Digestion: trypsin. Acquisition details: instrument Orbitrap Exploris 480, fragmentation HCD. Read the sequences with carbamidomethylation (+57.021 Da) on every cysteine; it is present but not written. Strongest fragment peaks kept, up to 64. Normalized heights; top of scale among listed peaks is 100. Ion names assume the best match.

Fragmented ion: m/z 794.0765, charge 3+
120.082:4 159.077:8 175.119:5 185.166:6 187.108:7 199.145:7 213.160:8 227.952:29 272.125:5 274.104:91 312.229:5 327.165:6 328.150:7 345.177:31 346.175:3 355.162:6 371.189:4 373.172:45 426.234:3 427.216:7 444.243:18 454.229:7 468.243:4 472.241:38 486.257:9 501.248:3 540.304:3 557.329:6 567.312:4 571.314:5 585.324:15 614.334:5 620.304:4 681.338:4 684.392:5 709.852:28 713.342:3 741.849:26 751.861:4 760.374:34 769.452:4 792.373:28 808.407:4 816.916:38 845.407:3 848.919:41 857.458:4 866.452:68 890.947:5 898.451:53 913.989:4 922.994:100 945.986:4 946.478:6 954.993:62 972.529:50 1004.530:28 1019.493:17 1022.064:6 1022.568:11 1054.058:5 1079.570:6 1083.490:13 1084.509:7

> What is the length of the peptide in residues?
22 residues long.

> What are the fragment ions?
120.082 [F immonium], 159.077 [b2], 175.119 [y1], 185.166 [internal VI-CO], 199.145 [internal VV], 213.160 [internal VI], 272.125 [internal GDV], 274.104 [b3], 312.229 [internal VVI], 345.177 [a4], 355.162 [b4-H2O], 373.172 [b4], 444.243 [a5], 454.229 [b5-H2O], 472.241 [b5], 557.329 [a6], 567.312 [b6-H2O], 585.324 [b6], 620.304 [y11²⁺], 681.338 [y12-CH4SO²⁺], 684.392 [b7], 709.852 [y13-CH4SO²⁺], 713.342 [y12²⁺], 741.849 [y13²⁺], 760.374 [y14-CH4SO²⁺], 792.373 [y14²⁺], 816.916 [y15-CH4SO²⁺], 848.919 [y15²⁺], 866.452 [y16-CH4SO²⁺], 898.451 [y16²⁺], 922.994 [y17-CH4SO²⁺], 945.986 [y17-H2O²⁺], 946.478 [y17-NH3²⁺], 954.993 [y17²⁺], 972.529 [y18-CH4SO²⁺], 1004.530 [y18²⁺], 1019.493 [y10-CH4SO], 1022.064 [y19-CH4SO²⁺], 1022.568 [y19-CH4SO²⁺ iso1], 1054.058 [y19²⁺], 1083.490 [y10]

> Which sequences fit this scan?
TGDVVIVLTGWRPGSGFTNTM[Oxidation]R (99%)

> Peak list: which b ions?
b2, b3, b4, b5, b6 and b7.

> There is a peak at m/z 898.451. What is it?
At m/z 898.451: y16²⁺, corresponding to the last 16 residues (VLTGWRPGSGFTNTMR), charge 2+.

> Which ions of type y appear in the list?
y1, y10, y11, y12, y13, y14, y15, y16, y17, y18 and y19.

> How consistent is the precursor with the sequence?
Theoretical m/z 794.0741; mass error +3.0 ppm.